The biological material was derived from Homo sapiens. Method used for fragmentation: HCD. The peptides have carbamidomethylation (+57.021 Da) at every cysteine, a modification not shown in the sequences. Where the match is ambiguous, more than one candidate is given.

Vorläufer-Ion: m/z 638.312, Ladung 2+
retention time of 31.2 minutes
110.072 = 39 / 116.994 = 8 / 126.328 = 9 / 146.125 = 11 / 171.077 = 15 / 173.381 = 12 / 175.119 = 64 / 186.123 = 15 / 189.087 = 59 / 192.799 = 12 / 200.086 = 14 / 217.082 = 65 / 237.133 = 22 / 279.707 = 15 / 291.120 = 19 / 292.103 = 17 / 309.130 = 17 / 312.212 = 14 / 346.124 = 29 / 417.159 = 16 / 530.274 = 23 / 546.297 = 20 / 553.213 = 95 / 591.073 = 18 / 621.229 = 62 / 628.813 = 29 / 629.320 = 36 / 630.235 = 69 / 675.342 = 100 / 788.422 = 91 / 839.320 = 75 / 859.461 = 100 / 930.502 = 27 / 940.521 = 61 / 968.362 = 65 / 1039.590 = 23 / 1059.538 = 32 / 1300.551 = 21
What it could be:
- SEEAAIEENKR	0.99
Formula: C51H86N16O22
Monoisotopic mass: 1274.6103 Da
Explained intensity: 44%
Cleavages seen: 7 of 10
From protein: Telomere-associated protein RIF1 (RIF1, Q5UIP0)
Taxon: Homo sapiens
Observed mass: 1274.609 Da
Order not fixed by the main ion series: S1-E2, E8-K10
Peak annotations: 175.119 y1, 189.087 a2, 217.082 b2, 346.124 b3, 417.159 b4, 530.274 y9++, 546.297 y4, 675.342 y5, 788.422 y6, 859.461 y7, 930.502 y8, 1059.538 y9